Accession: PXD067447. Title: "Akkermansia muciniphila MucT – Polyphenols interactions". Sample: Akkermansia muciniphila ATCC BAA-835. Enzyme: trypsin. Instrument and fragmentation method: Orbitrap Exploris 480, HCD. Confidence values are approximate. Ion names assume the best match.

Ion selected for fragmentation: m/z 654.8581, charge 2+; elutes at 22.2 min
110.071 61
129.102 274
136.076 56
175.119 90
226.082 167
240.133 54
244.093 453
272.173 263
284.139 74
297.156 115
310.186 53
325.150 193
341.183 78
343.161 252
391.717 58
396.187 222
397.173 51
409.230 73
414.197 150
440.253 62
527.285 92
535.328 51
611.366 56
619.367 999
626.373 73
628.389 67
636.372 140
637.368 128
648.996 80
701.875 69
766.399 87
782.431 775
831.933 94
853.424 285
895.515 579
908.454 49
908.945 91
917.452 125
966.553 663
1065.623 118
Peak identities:
175.12,y1 +R
272.17,y2 +P
409.23,y3 +H
619.37,y5 +PI
310.19,y5++
782.43,y6 +Y
391.72,y6++
895.52,y7 +L
966.55,y8 +A
1065.62,y9 +V
244.09,b2 +EN
343.16,b3 +V
414.20,b4 +A
527.29,b5 +L
226.08,b2-H2O
325.15,b3-H2O
396.19,b4-H2O
397.17,b4-NH3
110.07,H immonium
136.08,Y immonium
Candidate sequences:
1. ENVALYPIHPR	99%
PTMs: none; Explained intensity: 72%; Backbone bonds with an ion: 8 of 10; Protein match: SecDF P1 head subdomain domain-containing protein (Amuc_2142, B2UPS2); Position in protein: 299-309; Taxon: Akkermansia muciniphila; Residues the ladder does not order: E1-N2, P7-I8